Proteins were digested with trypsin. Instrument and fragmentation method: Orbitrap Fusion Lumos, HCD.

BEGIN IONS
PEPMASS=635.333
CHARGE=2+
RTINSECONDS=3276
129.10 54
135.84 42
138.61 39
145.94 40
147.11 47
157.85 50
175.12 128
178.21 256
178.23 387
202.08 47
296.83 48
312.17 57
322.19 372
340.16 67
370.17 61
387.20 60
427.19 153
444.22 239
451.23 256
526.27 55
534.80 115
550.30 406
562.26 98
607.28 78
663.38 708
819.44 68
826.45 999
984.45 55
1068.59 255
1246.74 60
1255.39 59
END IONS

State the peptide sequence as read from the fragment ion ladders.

The precursor at m/z 635.333 with charge 2+ has a neutral mass of 1268.651 Da.

y ions, from the C-terminus, starting at water plus a proton (19.018):
y1 175.12: +156.10 = R
y2 322.19: +147.07 = F
y3 451.23: +129.04 = E
y4 550.30: +99.07 = V
y5 663.38: +113.08 = L/I
y6 826.45: +163.07 = Y
y? 1068.59: +242.14 = tentatively E + L/I, or K + N, order unknown
End of the y ladder to MH+: 201.07 = tentatively N + S, order unknown

The b-ion series, read from the N-terminus, with a start of 1.007 (one proton):
b2 202.08: +201.07 = tentatively N + S, order unknown
b? 444.22: +242.14 = tentatively E + L/I, or K + N, order unknown
b? 607.28: +163.06 = Y
b? 819.44: +212.16 = tentatively L/I + V, order unknown
From: last b ion; to: whole peptide (MH+ - H2O); difference: 432.21 = unidentified residues

Combined: <gap 201.07><gap 242.14>YLVEFR. These steps give only the mass of each gap. Leu and Ile weigh the same, so both are written L.

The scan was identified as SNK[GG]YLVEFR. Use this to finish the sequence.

201.07 = SN (calculated 201.075)
242.14 = K[GG] (calculated 242.138)
Total: 1268.651 Da calculated, 1268.651 Da from the precursor.

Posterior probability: 0.99
Peak assignments:
- y1, 175.12
- b2, 202.08
- y2, 322.19
- b3-17, 427.19
- b3, 444.22
- y3, 451.23
- y7^2, 534.80
- y4, 550.30
- b4, 607.28
- y5, 663.38
- b6, 819.44
- y6, 826.45
- y7, 1068.59